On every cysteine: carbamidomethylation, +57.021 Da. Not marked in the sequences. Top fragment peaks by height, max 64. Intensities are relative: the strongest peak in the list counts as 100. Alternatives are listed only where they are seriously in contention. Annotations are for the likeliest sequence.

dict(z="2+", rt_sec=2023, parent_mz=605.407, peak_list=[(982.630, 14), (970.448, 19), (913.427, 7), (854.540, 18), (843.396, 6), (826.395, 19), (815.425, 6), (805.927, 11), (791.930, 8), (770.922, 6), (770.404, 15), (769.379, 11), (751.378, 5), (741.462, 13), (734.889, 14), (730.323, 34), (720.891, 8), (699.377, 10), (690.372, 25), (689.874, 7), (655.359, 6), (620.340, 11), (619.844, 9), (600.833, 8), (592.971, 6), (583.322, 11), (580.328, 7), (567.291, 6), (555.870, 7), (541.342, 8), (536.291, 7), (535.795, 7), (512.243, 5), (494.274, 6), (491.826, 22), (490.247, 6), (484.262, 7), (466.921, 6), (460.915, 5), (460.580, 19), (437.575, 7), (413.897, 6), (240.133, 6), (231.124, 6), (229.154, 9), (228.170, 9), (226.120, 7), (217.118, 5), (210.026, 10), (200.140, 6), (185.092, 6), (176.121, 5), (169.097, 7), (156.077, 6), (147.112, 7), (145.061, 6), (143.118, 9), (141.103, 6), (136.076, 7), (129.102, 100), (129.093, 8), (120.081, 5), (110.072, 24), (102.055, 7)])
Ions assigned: 229.154: y2; 741.462: y6; 854.540: y7; 982.630: y8; 491.826: y8^2; 555.870: y9^2; 228.170: b2
Ranking:
#1 VKKIKDRLPL [90%]
Modified residues: none
Elemental formula: C56H104N16O13
Share of listed intensity explained: 13%
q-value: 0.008
Measured neutral mass: 1208.799 Da
Residues whose order the peaks leave open: K5-L8, P9-L10

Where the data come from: Source organism: Homo sapiens. Experimental condition: material: prefrontal cortex, sarkosyl-insoluble filament extract; clinical group: FTLD-TDP type C; extract: sarkosyl-insoluble, chymotrypsin digest; fraction: 4. Digestion of the proteins employed chymotrypsin. Data were collected with HCD fragmentation on Q Exactive Plus.